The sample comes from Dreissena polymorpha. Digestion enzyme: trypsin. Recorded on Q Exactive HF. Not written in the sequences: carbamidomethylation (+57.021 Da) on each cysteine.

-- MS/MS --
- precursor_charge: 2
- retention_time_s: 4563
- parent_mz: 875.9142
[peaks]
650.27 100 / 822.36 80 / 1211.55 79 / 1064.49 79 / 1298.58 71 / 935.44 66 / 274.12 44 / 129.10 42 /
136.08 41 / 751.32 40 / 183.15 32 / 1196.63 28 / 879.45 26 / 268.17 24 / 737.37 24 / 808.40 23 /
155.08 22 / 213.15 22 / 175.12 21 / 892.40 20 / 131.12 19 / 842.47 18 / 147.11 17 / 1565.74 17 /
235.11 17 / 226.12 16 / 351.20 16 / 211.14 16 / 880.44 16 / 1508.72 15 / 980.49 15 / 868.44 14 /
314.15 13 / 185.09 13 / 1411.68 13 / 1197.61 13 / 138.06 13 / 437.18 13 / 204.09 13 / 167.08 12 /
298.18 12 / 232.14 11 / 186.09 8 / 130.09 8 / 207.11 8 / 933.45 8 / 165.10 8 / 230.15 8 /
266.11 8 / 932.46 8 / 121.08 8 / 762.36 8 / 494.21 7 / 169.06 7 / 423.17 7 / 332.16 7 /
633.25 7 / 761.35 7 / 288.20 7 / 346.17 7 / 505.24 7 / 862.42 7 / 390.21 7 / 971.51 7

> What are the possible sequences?
GQGPLSFELATPMSCR
How sure: confident

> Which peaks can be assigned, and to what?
{"y5": 650.27, "y7": 822.36, "y10": 1211.55, "y9": 1064.49, "y11": 1298.58, "y8": 935.44, "y6": 751.32, "PL-28 internal": 183.15, "GPL internal": 268.17, "GP internal": 155.08, "y1": 175.12, "y14": 1565.74, "SF internal": 235.11, "PL internal": 211.14, "y13": 1508.72, "y12": 1411.68, "PLS internal": 298.18, "b2": 186.09, "SF-28 internal": 207.11, "b2-17": 169.06, "y5-17": 633.25}